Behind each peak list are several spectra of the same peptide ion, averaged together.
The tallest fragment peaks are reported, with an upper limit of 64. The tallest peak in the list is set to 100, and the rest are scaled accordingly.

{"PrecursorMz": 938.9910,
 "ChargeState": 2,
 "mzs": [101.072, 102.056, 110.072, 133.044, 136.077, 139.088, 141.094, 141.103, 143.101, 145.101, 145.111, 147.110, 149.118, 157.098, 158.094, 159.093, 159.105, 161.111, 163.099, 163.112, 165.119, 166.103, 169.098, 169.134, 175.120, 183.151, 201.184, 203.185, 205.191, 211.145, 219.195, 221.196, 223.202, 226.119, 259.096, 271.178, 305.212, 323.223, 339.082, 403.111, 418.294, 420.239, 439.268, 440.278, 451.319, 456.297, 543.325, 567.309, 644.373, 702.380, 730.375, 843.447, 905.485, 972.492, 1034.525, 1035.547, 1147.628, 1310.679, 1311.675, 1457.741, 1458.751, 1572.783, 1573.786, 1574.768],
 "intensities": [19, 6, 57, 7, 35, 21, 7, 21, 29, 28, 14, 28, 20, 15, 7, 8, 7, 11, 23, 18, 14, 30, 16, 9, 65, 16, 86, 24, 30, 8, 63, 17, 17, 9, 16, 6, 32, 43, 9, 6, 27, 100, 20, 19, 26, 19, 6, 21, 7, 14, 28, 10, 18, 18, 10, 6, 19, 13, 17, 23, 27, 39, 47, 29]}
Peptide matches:
  [iTRAQ8plex]-DFYLEFNTSPAIR (0.99)
Intensity explained: 43%
From protein: Sulfurtransferase TusE (tusE, P0AB18)
Position in protein: 52-64
Residues the ladder does not order: F6-N7, P10-I12
Annotated peaks: 175.120 y1 +R | 456.297 y4 +PAI | 543.325 y5 +S | 644.373 y6 +T | 905.485 y8 +FN | 1034.525 y9 +E | 1147.628 y10 +L | 1310.679 y11 +Y | 1457.741 y12 +F | 420.239 b1 +[iTRAQ8plex]-D | 567.309 b2 +F | 730.375 b3 +Y | 843.447 b4 +L | 972.492 b5 +E | 158.094 y1-NH3 | 271.178 y2-NH3 | 439.268 y4-NH3 | 1572.783 b11-NH3 | 702.380 a3 | 102.056 Imm-E | 136.077 Imm-Y | 305.212 cleaved tag | 1311.675 y11 iso1 | 1458.751 y12 iso1 | 1573.786 b11-NH3 iso1 | 1574.768 b11-NH3 iso2

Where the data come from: The sample derives from Escherichia coli. The spectra were recorded with HCD fragmentation.